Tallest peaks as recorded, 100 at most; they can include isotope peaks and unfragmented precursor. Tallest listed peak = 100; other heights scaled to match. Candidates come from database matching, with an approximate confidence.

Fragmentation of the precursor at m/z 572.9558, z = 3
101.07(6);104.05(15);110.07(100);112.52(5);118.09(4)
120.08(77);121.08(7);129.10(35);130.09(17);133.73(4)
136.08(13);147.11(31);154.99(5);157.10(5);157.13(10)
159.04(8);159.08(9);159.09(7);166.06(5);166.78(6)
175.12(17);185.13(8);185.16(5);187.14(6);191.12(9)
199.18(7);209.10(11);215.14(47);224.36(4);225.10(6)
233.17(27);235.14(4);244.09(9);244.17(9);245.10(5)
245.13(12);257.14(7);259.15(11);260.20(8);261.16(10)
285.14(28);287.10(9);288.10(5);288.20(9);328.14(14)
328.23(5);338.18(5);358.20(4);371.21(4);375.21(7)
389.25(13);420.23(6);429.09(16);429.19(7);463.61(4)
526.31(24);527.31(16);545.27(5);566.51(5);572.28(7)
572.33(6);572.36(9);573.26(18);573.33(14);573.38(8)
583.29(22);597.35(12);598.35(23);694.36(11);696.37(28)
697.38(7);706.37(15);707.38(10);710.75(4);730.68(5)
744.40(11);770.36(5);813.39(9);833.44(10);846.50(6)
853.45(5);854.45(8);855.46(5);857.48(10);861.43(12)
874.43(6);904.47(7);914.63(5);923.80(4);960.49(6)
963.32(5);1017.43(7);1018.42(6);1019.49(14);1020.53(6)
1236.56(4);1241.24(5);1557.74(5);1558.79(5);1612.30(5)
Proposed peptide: [Carbamyl]-FHTGLVDAHLYC[Carbamidomethyl]LK (confidence 99%)
Modified residues: carbamylation on the N-terminus and carbamidomethylation on C12; Molecular formula: C78H117N21O21S; Theoretical neutral mass: 1715.8454 Da; Intensity explained: 36%; Protein: Translation initiation factor eIF2B subunit gamma (EIF2B3, Q9NR50); Position in protein: 195-208; Species: Homo sapiens; Stretches of unproven order: F1-H2, G4-V6
Labelled peaks: 110.07: imm. H; 120.08: imm. F; 121.08: imm. F iso1; 129.10: y1-H2O; 130.09: y1-NH3; 136.08: imm. Y; 147.11: y1; 260.20: y2; 328.14: b2; 420.23: y3; 429.19: b3; 583.29: y4; 696.37: y5; 697.38: y5 iso1; 813.39: b7; 833.44: y6; 904.47: y7; 1019.49: y8

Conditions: The sample was obtained from Homo sapiens. The sample: clinical group: histologically normal; time: adult; material: CD4+ T cells; extract: basic reversed-phase peptide fractionation; method: basic reversed-phase fractionation, LTQ Orbitrap Velos; fraction: 13. Enzyme: trypsin. Method used for fragmentation: HCD.